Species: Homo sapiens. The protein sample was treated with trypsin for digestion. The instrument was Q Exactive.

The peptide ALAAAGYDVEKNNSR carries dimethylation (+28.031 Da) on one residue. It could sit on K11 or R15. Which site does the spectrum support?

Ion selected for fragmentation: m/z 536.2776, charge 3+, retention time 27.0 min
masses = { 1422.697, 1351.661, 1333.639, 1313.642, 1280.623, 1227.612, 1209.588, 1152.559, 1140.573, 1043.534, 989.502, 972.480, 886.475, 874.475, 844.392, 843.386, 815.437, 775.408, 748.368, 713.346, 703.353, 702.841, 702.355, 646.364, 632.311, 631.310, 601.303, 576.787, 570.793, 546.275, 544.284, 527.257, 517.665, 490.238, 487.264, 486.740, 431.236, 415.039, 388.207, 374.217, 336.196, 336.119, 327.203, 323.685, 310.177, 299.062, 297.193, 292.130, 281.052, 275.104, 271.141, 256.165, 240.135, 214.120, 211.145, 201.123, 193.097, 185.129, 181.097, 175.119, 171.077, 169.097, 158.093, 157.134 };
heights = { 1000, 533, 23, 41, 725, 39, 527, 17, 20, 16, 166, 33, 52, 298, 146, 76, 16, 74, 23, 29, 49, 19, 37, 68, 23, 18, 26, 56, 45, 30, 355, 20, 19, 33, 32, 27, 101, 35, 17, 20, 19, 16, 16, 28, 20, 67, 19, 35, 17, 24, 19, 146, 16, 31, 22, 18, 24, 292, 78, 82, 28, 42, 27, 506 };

The position is K11, as in ALAAAGYDVEK(me2)NNSR. The observation of y1 at 175.119 and y4 at 490.238 is consistent with K11 and inconsistent with R15.

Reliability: strong, 90%
Annotation: y1 at 175.119 | y4 at 490.238 | y5 at 646.364 | y5++ at 323.685 | y6 at 775.408 | y6++ at 388.207 | y7 at 874.475 | y8 at 989.502 | y9 at 1152.559 | y9++ at 576.787 | y10 at 1209.588 | y11 at 1280.623 | y12 at 1351.661 | y13 at 1422.697 | b2 at 185.129 | b3 at 256.165 | b4 at 327.203 | y1-NH3 at 158.093 | y8-NH3 at 972.480 | y8-NH3++ at 486.740 | y12-H2O at 1333.639 | y13-H2O++ at 702.841 | a2 at 157.134 | internal-AAA at 214.120 | internal-AAAG at 271.141 | internal-AGY at 292.130 | internal-GYD at 336.119